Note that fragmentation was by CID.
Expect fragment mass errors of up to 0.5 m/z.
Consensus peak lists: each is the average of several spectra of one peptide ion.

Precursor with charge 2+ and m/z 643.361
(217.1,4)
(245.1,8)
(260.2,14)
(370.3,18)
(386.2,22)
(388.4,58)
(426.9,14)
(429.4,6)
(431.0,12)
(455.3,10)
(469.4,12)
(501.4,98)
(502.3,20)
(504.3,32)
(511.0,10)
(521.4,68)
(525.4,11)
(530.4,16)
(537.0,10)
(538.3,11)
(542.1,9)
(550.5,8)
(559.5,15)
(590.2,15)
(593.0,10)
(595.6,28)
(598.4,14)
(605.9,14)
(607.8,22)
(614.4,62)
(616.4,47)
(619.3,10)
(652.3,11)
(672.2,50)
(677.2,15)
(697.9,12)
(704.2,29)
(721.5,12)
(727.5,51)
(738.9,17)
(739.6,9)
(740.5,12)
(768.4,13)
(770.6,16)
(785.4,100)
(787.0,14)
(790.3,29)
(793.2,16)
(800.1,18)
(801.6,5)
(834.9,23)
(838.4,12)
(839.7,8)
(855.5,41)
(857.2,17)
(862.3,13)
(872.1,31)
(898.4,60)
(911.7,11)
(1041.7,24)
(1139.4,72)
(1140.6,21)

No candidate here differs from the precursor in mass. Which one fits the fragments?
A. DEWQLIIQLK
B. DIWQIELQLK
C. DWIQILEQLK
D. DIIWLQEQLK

Answer: A
How many b and y ions does each candidate match? 15 for A, 6 for B, 4 for C and 4 for D.

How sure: near certain
Annotation:
- a2, 217.1
- b2, 245.1
- y2, 260.2
- y3-H2O, 370.3
- y3, 388.4
- b3, 431.0
- y4, 501.4
- y4+i, 502.3
- y8^2, 521.4
- b4-NH3, 542.1
- y5, 614.4
- b5, 672.2
- y6, 727.5
- b6-NH3, 768.4
- b6, 785.4
- y7, 855.5
- b7, 898.4
- y8, 1041.7
- b9, 1139.4
- b9+i, 1140.6